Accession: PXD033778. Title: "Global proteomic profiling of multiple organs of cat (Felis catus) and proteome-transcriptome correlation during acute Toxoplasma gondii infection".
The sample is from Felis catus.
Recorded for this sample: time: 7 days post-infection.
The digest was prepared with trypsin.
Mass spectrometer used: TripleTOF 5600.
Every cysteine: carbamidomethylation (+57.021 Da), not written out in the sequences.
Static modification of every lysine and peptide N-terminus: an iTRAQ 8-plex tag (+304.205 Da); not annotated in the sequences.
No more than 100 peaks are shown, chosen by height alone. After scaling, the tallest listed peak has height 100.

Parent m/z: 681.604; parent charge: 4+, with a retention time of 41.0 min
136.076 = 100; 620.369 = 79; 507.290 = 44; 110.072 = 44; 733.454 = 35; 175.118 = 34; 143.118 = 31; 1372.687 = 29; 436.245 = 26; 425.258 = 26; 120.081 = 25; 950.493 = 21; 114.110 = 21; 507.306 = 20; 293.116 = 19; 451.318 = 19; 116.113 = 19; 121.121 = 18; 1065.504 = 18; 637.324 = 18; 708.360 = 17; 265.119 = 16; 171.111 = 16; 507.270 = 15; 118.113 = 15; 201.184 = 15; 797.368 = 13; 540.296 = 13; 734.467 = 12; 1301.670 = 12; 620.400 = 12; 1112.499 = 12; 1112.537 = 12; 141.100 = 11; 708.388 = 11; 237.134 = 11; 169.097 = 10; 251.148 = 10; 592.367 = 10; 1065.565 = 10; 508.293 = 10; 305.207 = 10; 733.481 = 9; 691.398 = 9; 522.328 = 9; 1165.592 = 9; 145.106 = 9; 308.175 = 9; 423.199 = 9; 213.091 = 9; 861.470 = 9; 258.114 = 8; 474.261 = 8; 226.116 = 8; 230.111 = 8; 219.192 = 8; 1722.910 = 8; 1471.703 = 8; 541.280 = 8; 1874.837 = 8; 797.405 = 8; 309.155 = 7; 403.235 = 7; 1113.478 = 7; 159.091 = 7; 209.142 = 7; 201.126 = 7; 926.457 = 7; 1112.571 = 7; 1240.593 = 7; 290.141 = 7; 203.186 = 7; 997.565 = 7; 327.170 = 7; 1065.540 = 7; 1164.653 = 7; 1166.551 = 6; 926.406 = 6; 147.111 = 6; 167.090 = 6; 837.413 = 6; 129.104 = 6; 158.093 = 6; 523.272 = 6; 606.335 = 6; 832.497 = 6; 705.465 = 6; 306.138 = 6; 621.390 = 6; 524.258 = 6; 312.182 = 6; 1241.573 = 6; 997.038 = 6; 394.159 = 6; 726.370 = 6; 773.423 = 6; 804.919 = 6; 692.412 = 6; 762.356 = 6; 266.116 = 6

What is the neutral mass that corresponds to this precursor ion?
2722.387 Da; that is (m/z − 1.00728) times 4.

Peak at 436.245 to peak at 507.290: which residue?
The distance between the peaks is 71.045, which fits the residue mass of alanine (A), 71.037.

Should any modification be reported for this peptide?
No, nothing to report.

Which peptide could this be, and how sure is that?
MALLVQELSGHQWEAADDIHR [99%]

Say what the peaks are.
175.12 -> y1, 312.18 -> y2, 425.26 -> y3, 540.30 -> y4, 797.41 -> y7, 1112.50 -> y9, 1240.59 -> y10, 436.25 -> b1, 507.29 -> b2, 620.37 -> b3, 733.45 -> b4, 158.09 -> y1-NH3, 523.27 -> y4-NH3, 1874.84 -> y16-NH3, 592.37 -> a3, 705.47 -> a4, 110.07 -> immonium H, 159.09 -> immonium W, 114.11 -> reporter ion, 116.11 -> reporter ion, 118.11 -> reporter ion, 121.12 -> reporter ion, 508.29 -> b2 isotope

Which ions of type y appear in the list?
y1, y2, y3, y4, y7, y9 and y10.

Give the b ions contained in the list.
b1, b2, b3 and b4.

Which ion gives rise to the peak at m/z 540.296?
Ion: y4. m/z: 540.296. Corresponds to the last 4 residues (DIHR), charge 1+.